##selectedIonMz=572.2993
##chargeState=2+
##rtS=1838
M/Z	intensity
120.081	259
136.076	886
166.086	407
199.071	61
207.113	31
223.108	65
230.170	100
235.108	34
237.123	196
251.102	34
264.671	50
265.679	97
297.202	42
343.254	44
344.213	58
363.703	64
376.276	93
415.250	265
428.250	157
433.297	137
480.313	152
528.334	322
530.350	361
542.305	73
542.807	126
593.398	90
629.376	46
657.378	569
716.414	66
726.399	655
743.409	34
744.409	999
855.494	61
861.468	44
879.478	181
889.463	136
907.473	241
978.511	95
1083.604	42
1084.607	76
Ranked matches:
1. [TMT6plex]-NALESYAF (firm)
Modifications: a TMT 6/10/11-plex tag on the N-terminus | Chemical formula: C50[13C]4H79N10[15N]O16 | Precursor mass error: +2.6 ppm | Precursor neutral mass: 1142.584 Da | Peptide ends: one end was not made by the enzyme
Annotation: 120.081 F immonium; 136.076 Y immonium; 166.086 y1; 207.113 int. YA-CO; 223.108 int. SY-CO; 230.170 tag ion; 235.108 int. YA; 237.123 y2; 251.102 int. SY; 344.213 b1; 415.250 b2; 528.334 b3; 657.378 b4; 716.414 a5; 726.399 b5-H2O; 744.409 b5; 879.478 a6; 889.463 b6-H2O; 907.473 b6; 978.511 b7

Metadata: The sample was taken from Homo sapiens. Recorded for this sample: material: sperm from semen; clinical group: normal. Proteins were proteolysed with trypsin. Setup: Orbitrap Fusion, HCD.